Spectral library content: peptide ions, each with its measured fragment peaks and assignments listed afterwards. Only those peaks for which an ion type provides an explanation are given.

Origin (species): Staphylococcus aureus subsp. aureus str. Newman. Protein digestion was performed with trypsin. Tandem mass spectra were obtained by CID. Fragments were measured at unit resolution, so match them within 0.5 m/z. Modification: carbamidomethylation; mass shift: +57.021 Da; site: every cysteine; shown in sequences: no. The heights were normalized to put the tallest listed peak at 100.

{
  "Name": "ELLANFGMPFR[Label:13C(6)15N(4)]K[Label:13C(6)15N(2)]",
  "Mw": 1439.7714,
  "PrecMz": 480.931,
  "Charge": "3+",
  "peak_list": [[225.09,3,"b2-H2O"],[338.23,18,"b3-H2O"],[400.18,58,"y10³⁺"],[409.26,14,"b4-H2O"],[410.36,3,"b4-H2O iso1"],[450.63,20,"y7²⁺"],[507.66,62,"y8²⁺"],[543.33,100,"y9²⁺"],[599.83,48,"y10²⁺"]]
}
Estimated probability: 99%

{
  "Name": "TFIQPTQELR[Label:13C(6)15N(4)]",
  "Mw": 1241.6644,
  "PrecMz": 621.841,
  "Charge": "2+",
  "peak_list": [[221.08,11,"a2"],[249.10,16,"b2"],[362.24,10,"b3"],[441.30,4,"y7²⁺"],[490.32,14,"b4"],[497.79,20,"y8²⁺"],[571.34,2,"y9²⁺"],[587.39,2,"b5"],[612.97,9,"parent-H2O²⁺"],[656.46,2,"y5"],[735.52,2,"y6-H2O"],[753.52,100,"y6"],[864.55,2,"y7-NH3"],[881.58,32,"y7"],[945.54,1,"b8"],[994.66,13,"y8"]]
}
Estimated probability: 99%

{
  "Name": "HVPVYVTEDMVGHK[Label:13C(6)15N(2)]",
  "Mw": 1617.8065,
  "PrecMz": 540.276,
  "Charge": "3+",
  "peak_list": [[209.09,7,"a2"],[237.09,11,"b2"],[347.86,3,"y6²⁺"],[349.28,3,"y3"],[389.81,4,"b7-H2O²⁺"],[398.89,4,"b7²⁺"],[403.24,2,"y7-H2O²⁺"],[433.26,5,"b4"],[448.29,3,"y4"],[462.86,12,"y8²⁺"],[579.38,3,"y5"],[594.03,5,"y10²⁺"],[596.35,16,"b5"],[597.40,4,"b5 iso1"],[683.03,9,"y12-H2O²⁺"],[691.97,100,"y12²⁺"],[694.39,10,"y6"],[695.39,14,"b6"],[696.47,4,"b6 iso1"],[741.67,9,"y13²⁺"],[796.57,1,"b7"],[823.46,8,"y7"],[824.46,2,"y7 iso1"],[924.49,14,"y8"],[1023.62,2,"y9"],[1040.62,2,"b9"],[1041.61,1,"b9 iso1"],[1171.62,1,"b10"],[1186.59,3,"y10"]]
}
Estimated probability: 99%

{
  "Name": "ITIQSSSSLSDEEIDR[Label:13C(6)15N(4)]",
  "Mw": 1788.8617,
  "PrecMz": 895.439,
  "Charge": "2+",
  "peak_list": [[456.33,16,"b4"],[612.53,7,"b6-H2O"],[671.42,8,"y5"],[689.61,24,"a7"],[699.56,8,"b7-H2O"],[768.42,8,"y6-H2O"],[779.51,13,"y14-H2O²⁺"],[786.58,19,"y6 or b8-H2O"],[788.44,21,"y14²⁺"],[804.45,9,"b8"],[855.60,8,"y7-H2O"],[873.53,67,"y7"],[886.30,100,"parent-H2O²⁺"],[986.59,25,"y8"],[1073.66,35,"y9"],[1160.58,34,"y10"],[1220.78,8,"a12"],[1229.72,7,"y11-H2O"],[1247.78,30,"y11"],[1334.75,57,"y12"],[1377.81,34,"b13"],[1378.82,17,"b13 iso1"],[1462.81,13,"y13"]]
}
Estimated probability: 99%

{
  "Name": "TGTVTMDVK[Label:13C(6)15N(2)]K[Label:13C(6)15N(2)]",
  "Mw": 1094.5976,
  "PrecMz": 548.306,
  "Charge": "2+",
  "peak_list": [[260.14,3,"b3"],[390.36,4,"y3"],[460.31,17,"b5"],[469.21,13,"y8²⁺"],[497.86,11,"y9²⁺"],[505.37,3,"y4"],[539.26,100,"parent-H2O²⁺"],[636.45,9,"y5"],[737.51,29,"y6"],[787.47,3,"b8-H2O"],[805.53,3,"b8"],[836.59,11,"y7"],[937.74,3,"y8"]]
}
Estimated probability: 99%

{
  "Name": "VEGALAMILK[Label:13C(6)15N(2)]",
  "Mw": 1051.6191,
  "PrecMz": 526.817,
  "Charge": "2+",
  "peak_list": [[201.07,10,"a2"],[229.04,18,"b2"],[286.06,3,"b3"],[329.17,3,"a4"],[357.20,6,"b4"],[381.37,2,"y3"],[442.23,3,"a5"],[470.26,6,"b5"],[512.37,7,"y4"],[517.70,11,"parent-H2O²⁺"],[583.39,20,"y5"],[672.43,2,"b7"],[696.48,22,"y6"],[785.29,2,"b8"],[824.60,100,"y8"],[825.60,1,"y8 iso1"],[898.61,3,"b9"],[953.66,7,"y9"]]
}
Estimated probability: 99%